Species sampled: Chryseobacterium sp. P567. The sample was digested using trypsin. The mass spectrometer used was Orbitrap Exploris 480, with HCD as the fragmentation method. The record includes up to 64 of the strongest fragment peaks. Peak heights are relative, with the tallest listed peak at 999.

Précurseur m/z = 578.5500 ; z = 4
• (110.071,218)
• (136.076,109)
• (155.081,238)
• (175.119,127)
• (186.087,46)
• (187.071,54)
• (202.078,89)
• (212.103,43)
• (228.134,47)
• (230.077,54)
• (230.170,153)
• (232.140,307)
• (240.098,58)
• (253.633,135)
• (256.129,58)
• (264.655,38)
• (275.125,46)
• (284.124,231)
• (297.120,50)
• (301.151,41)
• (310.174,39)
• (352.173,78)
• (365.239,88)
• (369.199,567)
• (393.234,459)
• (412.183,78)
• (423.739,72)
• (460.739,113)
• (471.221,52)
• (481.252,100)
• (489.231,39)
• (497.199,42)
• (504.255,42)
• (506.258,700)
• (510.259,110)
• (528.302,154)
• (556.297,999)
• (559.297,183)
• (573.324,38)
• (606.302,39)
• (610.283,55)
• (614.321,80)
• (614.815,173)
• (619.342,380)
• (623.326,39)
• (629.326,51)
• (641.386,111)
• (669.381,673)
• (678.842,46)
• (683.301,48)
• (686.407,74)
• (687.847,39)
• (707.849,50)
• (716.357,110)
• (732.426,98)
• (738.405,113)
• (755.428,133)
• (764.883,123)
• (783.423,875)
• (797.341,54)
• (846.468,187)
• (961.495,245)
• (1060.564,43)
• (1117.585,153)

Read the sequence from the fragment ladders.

Precursor record: m/z 578.5500 | charge 4+ | neutral mass 2310.171 Da.

y ions, from the C-terminus, starting at water plus a proton (19.018):
y1 175.119: +156.101 = R
y2 232.140: +57.021 = G
y3 369.199: +137.059 = H
y4 506.258: +137.059 = H
y5 619.342: +113.084 = L/I
y6 732.426: +113.084 = L/I
y7 846.468: +114.042 = N
y8 961.495: +115.027 = possibly D
y9 1060.564: +99.069 = V
y10 1117.585: +57.021 = G
Beyond the last y ion, up to the whole peptide (MH+): 1193.59 = a gap of unknown composition

b ladder, read from the N-terminal end, beginning with a proton (1.007):
b1 393.234: +392.227 = Y with the terminal +229.16
b2 556.297: +163.063 = Y
b3 669.381: +113.084 = L/I
b4 783.423: +114.042 = N

Between the cleavages of b 783.423 and y 1117.585, by the precursor mass: 411.18 = a gap of unknown composition

That gives [+229.1629]-YYLN[gap 411.18]GV[gap 115.027]NLLHHGR; these steps do not settle the rest. I and L are not distinguished.

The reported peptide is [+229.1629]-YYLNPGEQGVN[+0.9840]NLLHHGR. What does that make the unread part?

411.18: PGEQ, 411.175 by calculation
115.027: N[+0.9840], 115.027 by calculation
Calculated mass 2310.171 Da; observed 2310.171 Da.

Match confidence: 99%
Peak assignments:
110.07: immonium H
136.08: immonium Y
155.08: internal PG
175.12: y1+
186.09: internal QG
187.07: internal GE
212.10: internal NP
228.13: internal LN
230.08: internal N[+0.9840]N
230.17: tag ion
232.14: y2+
253.63: y4++
275.13: internal HH
284.12: internal PGE
310.17: y5++
352.17: y3-NH3+
365.24: a1+
369.20: y3+
393.23: b1+
412.18: internal PGEQ
423.74: y7++
481.25: y8++
489.23: y4-NH3+
506.26: y4+
510.26: y14+++
528.30: a2+
556.30: b2+
559.30: y10++
614.82: y11-NH3++
619.34: y5+
623.33: y11++
641.39: a3+
669.38: b3+
678.84: y12-H2O++
687.85: y12++
707.85: y13-NH3++
716.36: y13++
732.43: y6+
755.43: a4+
764.88: y14++
783.42: b4+
846.47: y7+
961.50: y8+
1060.56: y9+
1117.59: y10+